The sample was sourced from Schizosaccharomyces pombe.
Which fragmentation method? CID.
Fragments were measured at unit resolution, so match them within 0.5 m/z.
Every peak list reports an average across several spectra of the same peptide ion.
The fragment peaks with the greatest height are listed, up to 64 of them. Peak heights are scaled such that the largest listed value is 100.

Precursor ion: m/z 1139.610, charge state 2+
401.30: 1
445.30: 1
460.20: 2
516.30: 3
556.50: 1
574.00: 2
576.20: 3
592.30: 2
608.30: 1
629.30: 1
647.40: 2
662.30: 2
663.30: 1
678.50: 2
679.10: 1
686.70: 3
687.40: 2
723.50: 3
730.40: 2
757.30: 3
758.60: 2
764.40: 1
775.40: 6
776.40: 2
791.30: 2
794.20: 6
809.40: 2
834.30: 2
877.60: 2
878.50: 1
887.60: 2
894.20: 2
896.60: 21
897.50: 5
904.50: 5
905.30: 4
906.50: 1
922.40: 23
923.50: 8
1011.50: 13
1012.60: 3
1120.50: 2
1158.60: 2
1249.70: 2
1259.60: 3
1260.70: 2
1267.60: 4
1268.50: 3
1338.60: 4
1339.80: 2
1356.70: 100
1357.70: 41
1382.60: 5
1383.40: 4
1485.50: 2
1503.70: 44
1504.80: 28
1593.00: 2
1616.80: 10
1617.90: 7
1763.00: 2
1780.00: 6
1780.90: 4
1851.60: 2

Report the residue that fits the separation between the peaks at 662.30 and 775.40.
The spacing of 113.10 matches leucine or isoleucine (L/I), whose residue mass is 113.08.

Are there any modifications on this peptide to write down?
No, none to report.

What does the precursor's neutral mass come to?
In daltons, 2277.205, from (m/z − 1.00728) × 2.

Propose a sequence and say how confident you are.
1. AQDLAYLFPTFDPLGLDLLR | very strong

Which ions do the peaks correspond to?
401.30	y3
516.30	y4
629.30	y5
662.30	b6
757.30	b7-H2O
775.40	b7
776.40	b7 13C
896.60	y8
897.50	y8 13C
904.50	b8-H2O
922.40	b8
923.50	b8 13C
1011.50	y9
1012.60	y9 13C
1120.50	b10
1259.60	y11
1260.70	y11 13C
1267.60	b11
1268.50	b11 13C
1338.60	y12-H2O
1356.70	y12
1357.70	y12 13C
1382.60	b12
1383.40	b12 13C
1503.70	y13
1504.80	y13 13C
1616.80	y14
1617.90	y14 13C
1780.00	y15
1780.90	y15 13C

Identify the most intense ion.
Peak at m/z 1356.70, assigned y12: the last 12 residues (PTFDPLGLDLLR), charge 1+.

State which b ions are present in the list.
b6, b7, b8, b10, b11 and b12.